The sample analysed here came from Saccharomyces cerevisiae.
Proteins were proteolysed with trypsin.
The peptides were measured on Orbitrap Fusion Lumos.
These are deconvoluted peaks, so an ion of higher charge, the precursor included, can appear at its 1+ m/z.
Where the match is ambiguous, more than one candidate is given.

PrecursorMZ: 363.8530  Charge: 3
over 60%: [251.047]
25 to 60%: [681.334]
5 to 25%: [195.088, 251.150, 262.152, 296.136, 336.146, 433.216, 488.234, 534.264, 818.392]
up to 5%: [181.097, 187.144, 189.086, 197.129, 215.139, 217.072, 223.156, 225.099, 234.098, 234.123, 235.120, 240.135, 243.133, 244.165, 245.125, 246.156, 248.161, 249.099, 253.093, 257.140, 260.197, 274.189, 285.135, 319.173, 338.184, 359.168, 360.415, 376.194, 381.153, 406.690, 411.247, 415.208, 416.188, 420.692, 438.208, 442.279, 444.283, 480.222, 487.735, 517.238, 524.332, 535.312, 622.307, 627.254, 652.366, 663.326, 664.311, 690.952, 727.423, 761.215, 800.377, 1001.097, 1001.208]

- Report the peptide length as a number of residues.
  The peptide is 10 residues long.

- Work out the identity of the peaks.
  187.14 = a2, 197.13 = b2-H2O, 215.14 = b2, 244.17 = a3, 245.13 = y2-NH3, 262.15 = y2, 296.14 = internal TGH, 319.17 = y3, 415.21 = y4-H2O, 416.19 = y4-NH3, 433.22 = y4, 438.21 = y8 2+, 480.22 = y9-NH3 2+, 517.24 = y5-NH3, 534.26 = y5, 663.33 = y6-H2O, 664.31 = y6-NH3, 681.33 = y6, 800.38 = y7-H2O, 818.39 = y7

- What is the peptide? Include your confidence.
    LTGHFTNGSR 99%

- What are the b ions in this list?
  b2.

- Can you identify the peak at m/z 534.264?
  The identity of the m/z 534.264 peak is y5: the last 5 residues (TNGSR), charge 1+.

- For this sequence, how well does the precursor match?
  Expected m/z 363.8527; deviation +0.8 ppm.